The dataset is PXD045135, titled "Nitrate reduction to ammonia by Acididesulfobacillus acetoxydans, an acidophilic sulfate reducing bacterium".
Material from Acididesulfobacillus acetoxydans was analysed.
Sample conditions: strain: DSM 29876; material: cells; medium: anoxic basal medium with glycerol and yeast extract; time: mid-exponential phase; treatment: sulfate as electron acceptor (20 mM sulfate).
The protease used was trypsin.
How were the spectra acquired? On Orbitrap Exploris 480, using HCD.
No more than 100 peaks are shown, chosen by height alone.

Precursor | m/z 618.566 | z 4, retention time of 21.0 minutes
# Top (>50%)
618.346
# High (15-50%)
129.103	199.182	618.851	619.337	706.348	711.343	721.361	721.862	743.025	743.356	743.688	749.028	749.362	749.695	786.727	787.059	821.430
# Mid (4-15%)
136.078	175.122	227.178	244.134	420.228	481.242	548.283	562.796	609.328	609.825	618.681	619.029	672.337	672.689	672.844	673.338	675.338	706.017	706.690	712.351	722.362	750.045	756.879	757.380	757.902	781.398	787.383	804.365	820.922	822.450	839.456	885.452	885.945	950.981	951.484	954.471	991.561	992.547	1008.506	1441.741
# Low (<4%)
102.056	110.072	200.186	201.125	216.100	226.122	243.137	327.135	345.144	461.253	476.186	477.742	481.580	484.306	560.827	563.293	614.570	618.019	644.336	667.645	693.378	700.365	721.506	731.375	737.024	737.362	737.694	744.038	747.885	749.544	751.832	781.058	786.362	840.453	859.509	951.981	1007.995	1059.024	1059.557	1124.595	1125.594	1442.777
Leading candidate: LLETNMEKAPGYGLDKYSQSAR
Reliability: very strong
Mods: none
Chemical formula: C107H171N29O36S
Matched intensity: 55%
Cleavages seen: 17 of 21
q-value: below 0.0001
Protein match: Threonine aldolase (DEACI_2812, A0A8S0W994)
Organism: Acididesulfobacillus acetoxydans
Observed mass: 2470.235 Da
Order not shown by the fragments: P10-G11, G13-L14, Q19-A21
Peak labels:
175.12 → y1
461.25 → y4
548.28 → y5
711.34 → y6
839.46 → y7
420.23 → y7++
954.47 → y8
477.74 → y8++
1124.60 → y10
562.80 → y10++
644.34 → y11++
1441.74 → y13
721.36 → y13++
481.24 → y13+++
756.88 → y14++
820.92 → y15++
885.45 → y16++
950.98 → y17++
1008.00 → y18++
672.34 → y18+++
706.02 → y19+++
749.03 → y20+++
786.73 → y21+++
227.18 → b2
821.43 → y7-H2O
747.89 → y14-H2O++
199.18 → a2
216.10 → TN internal
226.12 → APG internal
243.14 → LE internal
244.13 → DK internal
327.14 → ETN-H2O internal
345.14 → ETN internal
476.19 → ETNM internal
102.06 → immonium E
136.08 → immonium Y
200.19 → a2 iso1
481.58 → y13+++ iso1
563.29 → y10++ iso1
706.35 → y19+++ iso1
712.35 → y6 iso1
721.86 → y13++ iso1
722.36 → y13++ iso2
749.36 → y20+++ iso1
749.70 → y20+++ iso2
757.38 → y14++ iso1
787.06 → y21+++ iso1
840.45 → y7 iso1
951.48 → y17++ iso1
951.98 → y17++ iso2
1125.59 → y10 iso1